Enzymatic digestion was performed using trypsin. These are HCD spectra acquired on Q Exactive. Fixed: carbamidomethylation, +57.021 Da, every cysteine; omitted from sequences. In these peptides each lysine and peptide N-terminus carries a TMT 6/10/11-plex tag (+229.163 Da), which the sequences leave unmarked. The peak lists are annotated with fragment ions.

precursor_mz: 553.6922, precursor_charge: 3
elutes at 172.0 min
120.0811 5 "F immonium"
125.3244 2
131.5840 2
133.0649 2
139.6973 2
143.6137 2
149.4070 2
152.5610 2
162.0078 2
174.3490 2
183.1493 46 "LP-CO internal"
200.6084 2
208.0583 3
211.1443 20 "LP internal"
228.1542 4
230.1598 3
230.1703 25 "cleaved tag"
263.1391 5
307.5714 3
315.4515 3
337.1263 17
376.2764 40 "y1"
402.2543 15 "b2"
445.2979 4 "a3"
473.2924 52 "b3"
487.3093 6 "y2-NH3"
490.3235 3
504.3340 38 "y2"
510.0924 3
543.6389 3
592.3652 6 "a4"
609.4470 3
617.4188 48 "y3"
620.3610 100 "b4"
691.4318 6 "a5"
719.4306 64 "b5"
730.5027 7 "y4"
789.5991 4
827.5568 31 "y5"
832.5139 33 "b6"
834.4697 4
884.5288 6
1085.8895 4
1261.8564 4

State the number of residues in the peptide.
A total of 11 residues.

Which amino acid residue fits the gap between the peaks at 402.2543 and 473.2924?
The peaks are 71.0381 apart, matching alanine (A) with residue mass 71.0371.

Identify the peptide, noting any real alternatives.
TAAFVLPILQK, probability 99%

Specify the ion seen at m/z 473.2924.
The peak at m/z 473.2924 belongs to b3, i.e. the first 3 residues (TAA), charge 1+.